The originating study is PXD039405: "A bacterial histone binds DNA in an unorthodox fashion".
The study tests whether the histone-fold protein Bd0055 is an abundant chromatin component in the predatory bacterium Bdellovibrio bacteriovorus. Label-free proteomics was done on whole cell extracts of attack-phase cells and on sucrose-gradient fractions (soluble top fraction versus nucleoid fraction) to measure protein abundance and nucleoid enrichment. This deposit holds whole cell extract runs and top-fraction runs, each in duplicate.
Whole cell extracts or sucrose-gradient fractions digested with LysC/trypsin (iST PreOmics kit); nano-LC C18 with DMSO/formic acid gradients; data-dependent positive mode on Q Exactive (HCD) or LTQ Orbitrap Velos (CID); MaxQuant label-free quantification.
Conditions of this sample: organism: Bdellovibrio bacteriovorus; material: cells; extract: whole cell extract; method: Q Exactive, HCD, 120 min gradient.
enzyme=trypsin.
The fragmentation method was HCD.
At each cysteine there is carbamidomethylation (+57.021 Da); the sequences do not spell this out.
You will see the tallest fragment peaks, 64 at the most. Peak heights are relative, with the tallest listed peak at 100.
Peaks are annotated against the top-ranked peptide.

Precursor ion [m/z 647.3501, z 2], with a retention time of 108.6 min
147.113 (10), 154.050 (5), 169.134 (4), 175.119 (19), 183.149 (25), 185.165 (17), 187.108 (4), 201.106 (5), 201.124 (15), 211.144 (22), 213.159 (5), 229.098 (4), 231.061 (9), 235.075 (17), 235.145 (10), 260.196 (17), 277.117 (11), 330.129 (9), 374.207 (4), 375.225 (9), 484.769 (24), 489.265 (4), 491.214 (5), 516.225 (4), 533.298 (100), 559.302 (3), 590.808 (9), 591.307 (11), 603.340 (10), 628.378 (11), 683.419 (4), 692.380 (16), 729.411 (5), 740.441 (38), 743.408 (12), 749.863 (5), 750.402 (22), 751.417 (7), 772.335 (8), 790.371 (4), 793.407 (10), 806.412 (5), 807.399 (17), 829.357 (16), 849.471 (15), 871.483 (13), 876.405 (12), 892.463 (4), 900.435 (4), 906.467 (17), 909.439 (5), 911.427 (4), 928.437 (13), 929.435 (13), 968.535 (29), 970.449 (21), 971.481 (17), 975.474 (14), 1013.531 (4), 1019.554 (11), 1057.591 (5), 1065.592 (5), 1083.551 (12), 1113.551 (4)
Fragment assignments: 175.119 -> y1 | 183.149 -> a2 | 211.144 -> b2 | 590.808 -> y10++ | 591.307 -> y10++ iso1 | 603.340 -> y5-H2O | 628.378 -> y6-CH4SO | 692.380 -> y6 | 743.408 -> y7-CH4SO | 790.371 -> y7-NH3 | 807.399 -> y7 | 906.467 -> y8-CH4SO | 970.449 -> y8 | 1019.554 -> y9-CH4SO | 1083.551 -> y9
Sequence: LPLYDAVTM[Oxidation]VR - high, 85%; anything else - very low, 15%
Modifications: oxidation on M9
Monoisotopic mass: 1292.6799 Da
Mass error: +4.5 ppm
Matched intensity: 27%
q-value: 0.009
Protein match: Glutathione hydrolase proenzyme (ggt, Q6MHR2)
Position in protein: 501-511
Organism: Bdellovibrio bacteriovorus
Residues the ladder does not order: A6-V10
Looks chimeric with: DIPPMGGAAPLVR, 2+, precursor 647.35. Ions: 683.419 -> y7 | 740.441 -> y8 | 871.483 -> y9 | 968.535 -> y10 | 1065.592 -> y11